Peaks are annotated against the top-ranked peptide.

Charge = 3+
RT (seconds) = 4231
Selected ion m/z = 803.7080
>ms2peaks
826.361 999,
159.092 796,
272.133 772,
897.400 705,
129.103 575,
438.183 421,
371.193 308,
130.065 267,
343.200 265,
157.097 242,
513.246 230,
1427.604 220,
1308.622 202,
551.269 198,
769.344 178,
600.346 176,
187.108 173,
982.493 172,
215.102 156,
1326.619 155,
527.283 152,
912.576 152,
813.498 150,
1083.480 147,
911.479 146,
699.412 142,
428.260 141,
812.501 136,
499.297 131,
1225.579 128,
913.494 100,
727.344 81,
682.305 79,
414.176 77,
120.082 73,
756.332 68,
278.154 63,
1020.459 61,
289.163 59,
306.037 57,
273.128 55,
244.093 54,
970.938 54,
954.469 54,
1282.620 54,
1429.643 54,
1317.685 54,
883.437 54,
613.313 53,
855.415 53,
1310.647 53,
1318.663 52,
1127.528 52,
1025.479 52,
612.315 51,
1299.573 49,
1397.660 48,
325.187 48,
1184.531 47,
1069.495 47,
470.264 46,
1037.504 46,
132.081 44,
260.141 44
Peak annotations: 826.361 = y7, 159.092 = immonium W, 897.400 = y8, 129.103 = a2, 438.183 = y3, 371.193 = b4, 343.200 = a4, 157.097 = b2, 513.246 = VFEH internal, 1427.604 = y13, 1308.622 = b13-H2O, 551.269 = y4, 769.344 = y6, 187.108 = VD-CO internal, 982.493 = b9, 215.102 = VD internal, 1326.619 = b13, 1083.480 = y9, 1225.579 = b12, 682.305 = y5, 414.176 = FEH internal, 120.082 = immonium F, 278.154 = y2, 244.093 = GAD internal, 883.437 = b8, 855.415 = b17-H2O 2+, 1299.573 = y11, 1184.531 = y10, 1069.495 = y19 2+, 470.264 = b5, 260.141 = y2-H2O
Rank 1: GVDVVFEHVGADTWAGSMLC[Carbamidomethyl]MK [99%]
Modified residues: carbamidomethylation on C20; Molecular formula: C105H161N27O32S3; Precursor error: +2.4 ppm; Cleavages seen: 16 of 21; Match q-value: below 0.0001; Protein: Alcohol dehydrogenase, zinc-containing (BruAb1_0864, Q57DQ4); Position in protein: 234-255; Protein's organism: Brucella abortus; Measured neutral mass: 2408.102 Da; Residues the ladder does not order: G1-V2, F6-H8, G10-A11, M21-K22
Likely interfering peptide: FTGANDYAAIEGADVVIVTAGVPR/3 at m/z 802.75, with 428.260 = y4, 499.297 = y5, 600.346 = y6, 699.412 = y7, 812.501 = y8

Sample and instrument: Sample: Brucella abortus. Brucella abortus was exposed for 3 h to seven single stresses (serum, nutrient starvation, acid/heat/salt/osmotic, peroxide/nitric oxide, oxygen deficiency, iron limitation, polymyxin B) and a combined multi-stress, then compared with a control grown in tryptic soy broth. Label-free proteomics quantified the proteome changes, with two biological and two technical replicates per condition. The sample: strain: 104-M; material: cells. Enzyme: trypsin. The instrument was Q Exactive.